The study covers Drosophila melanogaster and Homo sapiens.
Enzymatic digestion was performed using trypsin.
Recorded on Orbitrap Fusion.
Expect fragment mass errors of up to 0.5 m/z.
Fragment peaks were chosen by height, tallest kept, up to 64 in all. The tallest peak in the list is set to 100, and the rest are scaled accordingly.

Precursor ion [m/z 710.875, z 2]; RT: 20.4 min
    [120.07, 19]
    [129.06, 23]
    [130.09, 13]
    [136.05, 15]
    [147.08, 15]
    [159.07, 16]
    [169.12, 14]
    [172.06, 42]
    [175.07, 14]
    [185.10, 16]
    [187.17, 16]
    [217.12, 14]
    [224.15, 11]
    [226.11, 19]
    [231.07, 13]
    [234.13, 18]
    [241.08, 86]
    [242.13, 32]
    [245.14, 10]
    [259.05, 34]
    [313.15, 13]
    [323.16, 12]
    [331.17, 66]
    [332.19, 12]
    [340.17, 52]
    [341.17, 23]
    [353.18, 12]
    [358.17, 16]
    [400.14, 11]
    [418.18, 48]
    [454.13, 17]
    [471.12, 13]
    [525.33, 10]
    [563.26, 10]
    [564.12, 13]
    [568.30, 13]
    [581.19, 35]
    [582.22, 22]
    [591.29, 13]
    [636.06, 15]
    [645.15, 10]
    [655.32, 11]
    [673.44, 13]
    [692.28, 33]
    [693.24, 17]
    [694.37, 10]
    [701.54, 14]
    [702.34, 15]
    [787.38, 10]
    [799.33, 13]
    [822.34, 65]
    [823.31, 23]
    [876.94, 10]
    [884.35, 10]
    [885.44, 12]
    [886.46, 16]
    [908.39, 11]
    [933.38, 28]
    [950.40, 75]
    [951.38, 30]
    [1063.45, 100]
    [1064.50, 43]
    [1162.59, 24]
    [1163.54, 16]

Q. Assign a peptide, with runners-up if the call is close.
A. NGSVLQLQYSPSK, probability 99%

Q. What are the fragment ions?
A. 129.06 y1-H2O | 136.05 immonium Y | 147.08 y1 | 172.06 b2 | 217.12 y2-NH3 | 231.07 a3 | 234.13 y2 | 241.08 b3-H2O | 259.05 b3 | 313.15 y3-H2O | 331.17 y3 | 340.17 b4-H2O | 358.17 b4 | 400.14 y4-H2O | 418.18 y4 | 454.13 b5-NH3 | 471.12 b5 | 563.26 y5-H2O | 581.19 y5 | 692.28 y6-NH3 | 693.24 y6-NH3 M+1 | 822.34 y7 | 823.31 y7 M+1 | 933.38 y8-NH3 | 950.40 y8 | 951.38 y8 M+1 | 1063.45 y9 | 1064.50 y9 M+1 | 1162.59 y10 | 1163.54 y10 M+1

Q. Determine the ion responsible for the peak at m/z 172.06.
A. m/z 172.06: b2, the first 2 residues (NG), charge 1+.

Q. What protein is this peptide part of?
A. RE62284p (Ced-12, Q8MS15, Drosophila melanogaster), residues 78 to 90.

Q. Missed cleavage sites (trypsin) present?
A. There are none.